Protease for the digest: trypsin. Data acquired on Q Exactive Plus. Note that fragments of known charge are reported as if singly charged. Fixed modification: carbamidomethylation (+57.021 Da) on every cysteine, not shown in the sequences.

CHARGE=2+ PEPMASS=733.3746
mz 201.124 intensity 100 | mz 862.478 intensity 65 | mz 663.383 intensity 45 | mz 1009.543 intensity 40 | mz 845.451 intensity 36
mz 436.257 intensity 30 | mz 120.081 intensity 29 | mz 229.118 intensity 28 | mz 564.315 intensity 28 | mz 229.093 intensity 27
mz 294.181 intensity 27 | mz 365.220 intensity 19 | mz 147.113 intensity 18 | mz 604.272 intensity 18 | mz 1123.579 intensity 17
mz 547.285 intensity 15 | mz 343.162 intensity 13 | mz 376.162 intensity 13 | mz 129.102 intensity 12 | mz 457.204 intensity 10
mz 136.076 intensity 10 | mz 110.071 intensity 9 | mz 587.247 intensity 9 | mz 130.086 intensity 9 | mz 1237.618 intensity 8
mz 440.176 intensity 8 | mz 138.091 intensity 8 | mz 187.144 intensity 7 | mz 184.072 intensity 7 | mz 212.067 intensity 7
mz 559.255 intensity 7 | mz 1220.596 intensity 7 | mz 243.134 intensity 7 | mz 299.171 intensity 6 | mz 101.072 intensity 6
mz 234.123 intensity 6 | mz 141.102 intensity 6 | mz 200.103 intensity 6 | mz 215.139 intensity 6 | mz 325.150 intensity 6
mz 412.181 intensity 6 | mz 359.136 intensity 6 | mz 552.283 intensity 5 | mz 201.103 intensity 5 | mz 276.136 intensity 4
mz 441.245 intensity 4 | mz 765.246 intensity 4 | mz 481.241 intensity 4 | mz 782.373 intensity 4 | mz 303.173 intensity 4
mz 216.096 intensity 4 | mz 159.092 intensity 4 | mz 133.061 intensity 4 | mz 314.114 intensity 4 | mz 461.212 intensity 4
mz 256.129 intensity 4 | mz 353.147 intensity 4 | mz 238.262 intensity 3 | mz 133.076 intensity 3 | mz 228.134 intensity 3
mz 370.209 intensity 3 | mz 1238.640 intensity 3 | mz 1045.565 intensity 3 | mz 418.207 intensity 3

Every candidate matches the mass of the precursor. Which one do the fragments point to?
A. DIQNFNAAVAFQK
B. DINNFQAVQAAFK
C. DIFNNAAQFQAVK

Option B: DINNFQAVQAAFK.

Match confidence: 0.99
Fragment assignments: immonium Q = 101.07, immonium F = 120.08, y1-H2O = 129.10, y1-NH3 = 130.09, y1 = 147.11, int(QA) = 200.10, a2 = 201.12, int(IN) = 228.13, int(NN) = 229.09, b2 = 229.12, int(FQ) = 276.14, y2 = 294.18, int(QAV) = 299.17, b3-H2O = 325.15, b3 = 343.16, y3 = 365.22, int(AVQA) = 370.21, int(NNF) = 376.16, int(QAAF) = 418.21, y4 = 436.26, b4-NH3 = 440.18, b4 = 457.20, int(NFQA) = 461.21, y5-NH3 = 547.29, y5 = 564.32, b5-NH3 = 587.25, b5 = 604.27, y6 = 663.38, y8-NH3 = 845.45, y8 = 862.48, y9 = 1009.54, y10 = 1123.58, y11-NH3 = 1220.60, y11 = 1237.62